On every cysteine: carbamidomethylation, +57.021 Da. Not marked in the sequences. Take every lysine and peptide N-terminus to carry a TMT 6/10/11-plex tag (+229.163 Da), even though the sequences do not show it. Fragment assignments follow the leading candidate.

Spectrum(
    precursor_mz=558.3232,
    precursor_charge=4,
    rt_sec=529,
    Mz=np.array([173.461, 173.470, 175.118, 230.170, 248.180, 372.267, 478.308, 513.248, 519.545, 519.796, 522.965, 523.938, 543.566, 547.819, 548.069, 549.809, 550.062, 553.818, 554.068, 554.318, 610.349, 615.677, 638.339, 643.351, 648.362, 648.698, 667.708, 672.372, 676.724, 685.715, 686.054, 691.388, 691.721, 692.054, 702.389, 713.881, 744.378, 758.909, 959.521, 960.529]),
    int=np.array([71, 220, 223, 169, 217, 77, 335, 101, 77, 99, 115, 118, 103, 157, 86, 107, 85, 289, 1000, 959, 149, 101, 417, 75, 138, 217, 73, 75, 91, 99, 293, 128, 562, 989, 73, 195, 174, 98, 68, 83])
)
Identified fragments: y1+ +R at 175.118 | y8++ at 638.339 | y10++ +PD at 744.378 | y11+++ +K at 615.677 | b2++ +RK at 372.267 | b4++ +PD at 478.308 | b9+++ at 610.349 | b10+++ +N at 648.362 | b11+++ +L at 686.054 | precursor-H2O++++ at 553.818 | precursor-NH3++++ at 554.068 | whole tag at 230.170 | precursor-NH3++++ 13C at 554.318 | b10+++ 13C at 648.698
Peptide: RKPDEEEKENLR
Reliability: 98%
Modifications: only the fixed ones | Molecular formula: C87[13C]12H167N24[15N]3O30 | Error: -2.2 ppm | Matched intensity: 52% | Protein match: Geranylgeranyl transferase type-2 subunit alpha (CTHT_0004670, G0RXX9) | Organism: Chaetomium thermophilum | Order taken from the database: P3-D4, E5-E9

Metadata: Taxonomy: Thermochaetoides thermophila. The sample: strain: CGMCC 3.17990; material: mycelium; medium: CCM medium; time: 3 days growth; temperature: 30, 50 and 55 °C mixed in one TMT set; fraction: 10. The digesting enzyme was trypsin. Instrument used: Q Exactive Plus. Fragmentation used: HCD.